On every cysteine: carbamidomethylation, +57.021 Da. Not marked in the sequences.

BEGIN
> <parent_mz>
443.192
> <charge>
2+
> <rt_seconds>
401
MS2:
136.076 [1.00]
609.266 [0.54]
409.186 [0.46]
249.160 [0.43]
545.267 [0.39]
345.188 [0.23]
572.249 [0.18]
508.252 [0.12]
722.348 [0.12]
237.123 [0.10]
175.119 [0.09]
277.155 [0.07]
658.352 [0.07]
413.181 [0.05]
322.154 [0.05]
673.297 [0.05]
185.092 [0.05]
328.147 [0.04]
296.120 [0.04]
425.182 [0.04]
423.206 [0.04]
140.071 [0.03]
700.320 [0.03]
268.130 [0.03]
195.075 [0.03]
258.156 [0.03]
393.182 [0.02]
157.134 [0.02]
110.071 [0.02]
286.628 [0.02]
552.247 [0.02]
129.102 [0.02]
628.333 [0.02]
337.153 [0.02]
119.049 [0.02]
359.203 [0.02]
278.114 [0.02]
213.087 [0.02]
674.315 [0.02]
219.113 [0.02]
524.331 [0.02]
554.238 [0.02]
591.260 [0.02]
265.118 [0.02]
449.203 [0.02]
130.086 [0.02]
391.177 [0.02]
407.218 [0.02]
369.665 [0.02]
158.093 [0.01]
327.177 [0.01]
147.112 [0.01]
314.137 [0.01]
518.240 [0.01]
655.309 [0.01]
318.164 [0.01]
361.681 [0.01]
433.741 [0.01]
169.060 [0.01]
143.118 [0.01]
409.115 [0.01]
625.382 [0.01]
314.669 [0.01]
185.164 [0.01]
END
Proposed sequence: (pyro)-QTTYSM(ox)R
Probability: 99%
Formula: C36H56N10O14S; Calculated mass: 884.3698 Da; Bond coverage: 5 of 6; Order not fixed by the main ion series: Q1-T2
What each peak is:
y1	175.119
y2	322.154
y3	409.186
y4	572.249
y4²⁺	286.628
y5	673.297
y5²⁺	337.153
b2	213.087
b3	314.137
y1-NH3	158.093
y2-CH4SO	258.156
y3-CH4SO	345.188
y3-H2O	391.177
y4-CH4SO	508.252
y4-H2O	554.238
y4-NH3²⁺	278.114
y5-H2O²⁺	328.147
b2-H2O	195.075
b3-H2O	296.120
a2	185.092
internal TY-CO	237.123
internal TY	265.118
immonium Y	136.076

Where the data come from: Species sampled: Scophthalmus maximus. Conditions of this sample: material: liver lipid droplets; time: 48 hours post-injection; treatment: PBS injection (control). Digestion: trypsin. Tandem mass spectra were obtained on Q Exactive HF by means of HCD fragmentation.